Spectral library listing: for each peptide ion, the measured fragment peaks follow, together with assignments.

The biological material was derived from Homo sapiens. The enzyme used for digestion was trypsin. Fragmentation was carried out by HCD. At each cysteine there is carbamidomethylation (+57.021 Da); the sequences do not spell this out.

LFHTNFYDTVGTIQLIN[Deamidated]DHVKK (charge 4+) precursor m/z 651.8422
110.071=24.9 Imm-H
120.081=43.8 Imm-F
129.102=25.2 y1-H2O
136.076=100.0 Imm-Y
147.113=15.0 y1
173.128=18.4
187.144=11.4 int(TI-CO)
197.128=11.3 int(TI-H2O)
215.139=12.0 int(TI)
217.081=11.5 int(DT)
242.150=19.9 int(IQ)
254.149=18.8
270.144=11.9
275.207=16.5 y2
279.097=13.8 int(YD)
285.134=11.6 int(FH)
358.181=12.4
366.693=11.4
398.218=13.5 b3
439.714=20.1
467.186=11.5 int(N[Deamidated]DHV)
511.334=30.2 y4
539.804=11.3
580.272=16.6
595.289=15.1
613.303=21.1 b5
626.365=23.5 y5
683.888=29.3 y12²⁺
726.377=15.0
741.389=30.7 y6
742.376=28.6
743.367=15.6
760.377=42.5 b6
839.465=12.8
854.472=38.2 y7
949.524=12.0
967.556=38.0 y8
1078.595=17.2 y9-NH3
1095.630=11.2
1121.504=12.4 b9-H2O
Conf.: very high

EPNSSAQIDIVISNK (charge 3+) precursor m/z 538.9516
129.103=47.7 y1-H2O
136.076=45.3
147.113=27.0 y1
175.120=22.1
185.166=21.8
199.109=32.0 a2
201.124=35.9
213.161=19.4
227.103=54.8 b2
229.120=35.2
233.129=37.7
250.990=17.2
261.124=23.5
261.153=24.9 y2
298.141=40.0
299.063=24.5
300.063=18.6
301.061=39.3
323.136=32.9 b3-H2O
348.189=81.8 y3
410.169=41.0 b4-H2O
456.751=68.2
457.254=75.0
461.187=22.5
461.272=80.4 y4
464.960=40.6
479.190=19.1
488.761=31.2
489.258=31.8
489.754=20.5
550.226=25.4
560.342=84.6 y5
586.251=17.8 b6
615.363=100.0
673.432=34.0 y6
686.403=65.0
714.306=41.0 b7
788.452=57.0 y7
815.446=68.8
912.499=18.8
Conf.: very high